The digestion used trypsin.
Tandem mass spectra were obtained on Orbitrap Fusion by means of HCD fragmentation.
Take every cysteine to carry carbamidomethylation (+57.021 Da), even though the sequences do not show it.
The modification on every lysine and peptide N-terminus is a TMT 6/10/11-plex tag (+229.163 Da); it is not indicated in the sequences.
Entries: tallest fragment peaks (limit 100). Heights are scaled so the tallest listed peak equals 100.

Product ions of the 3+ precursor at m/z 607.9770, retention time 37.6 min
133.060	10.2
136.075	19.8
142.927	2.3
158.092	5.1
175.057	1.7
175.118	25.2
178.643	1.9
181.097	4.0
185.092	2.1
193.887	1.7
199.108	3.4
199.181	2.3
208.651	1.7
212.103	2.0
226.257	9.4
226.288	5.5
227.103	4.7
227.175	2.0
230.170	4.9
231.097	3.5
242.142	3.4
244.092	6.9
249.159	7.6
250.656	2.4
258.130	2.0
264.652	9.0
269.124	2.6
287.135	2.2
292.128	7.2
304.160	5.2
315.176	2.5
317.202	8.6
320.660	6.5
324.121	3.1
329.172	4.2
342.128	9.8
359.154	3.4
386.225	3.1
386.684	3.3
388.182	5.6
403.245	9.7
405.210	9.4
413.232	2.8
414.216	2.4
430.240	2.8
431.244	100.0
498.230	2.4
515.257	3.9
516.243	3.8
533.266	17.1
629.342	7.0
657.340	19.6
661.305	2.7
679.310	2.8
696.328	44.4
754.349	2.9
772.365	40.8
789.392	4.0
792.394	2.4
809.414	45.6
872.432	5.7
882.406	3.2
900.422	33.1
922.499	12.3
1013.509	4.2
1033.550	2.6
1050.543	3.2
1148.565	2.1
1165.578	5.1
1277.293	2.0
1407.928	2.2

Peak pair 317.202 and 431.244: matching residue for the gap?
Difference 114.042, in line with asparagine (N) (residue mass 114.043).

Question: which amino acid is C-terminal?
Arginine, symbol R.

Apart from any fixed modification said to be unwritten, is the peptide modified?
No.

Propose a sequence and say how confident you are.
SNPEDQILYQTER
Match confidence: very high

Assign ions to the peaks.
136.08 (imm(Y)), 158.09 (y1-17), 175.12 (y1), 199.11 (PE-28 internal), 199.18 (IL-28 internal), 212.10 (NP internal), 227.10 (PE internal), 227.18 (IL internal), 230.17 (intact tag), 231.10 (TE internal), 244.09 (DQ internal), 258.13 (y4-18^2+), 287.14 (y2-17), 292.13 (YQ internal), 304.16 (y2), 317.20 (b1), 324.12 (PED-18 internal), 342.13 (PED internal), 359.15 (QTE internal), 388.18 (y3-17), 403.25 (a2), 405.21 (y3), 413.23 (b2-18), 414.22 (b2-17), 431.24 (b2), 515.26 (y4-18), 516.24 (y4-17), 533.27 (y4), 629.34 (a4), 657.34 (b4), 679.31 (y5-17), 696.33 (y5), 754.35 (b5-18), 772.37 (b5), 792.39 (y6-17), 809.41 (y6), 872.43 (a6), 882.41 (b6-18), 900.42 (b6), 922.50 (y7), 1013.51 (b7), 1050.54 (y8), 1148.57 (y9-17), 1165.58 (y9)

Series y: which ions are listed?
y1, y2, y3, y4, y5, y6, y7, y8 and y9.

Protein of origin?
Malectin (MLEC, Q14165), residues 91 to 103.

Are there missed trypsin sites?
Missed cleavages: none.

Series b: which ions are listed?
b1, b2, b4, b5, b6 and b7.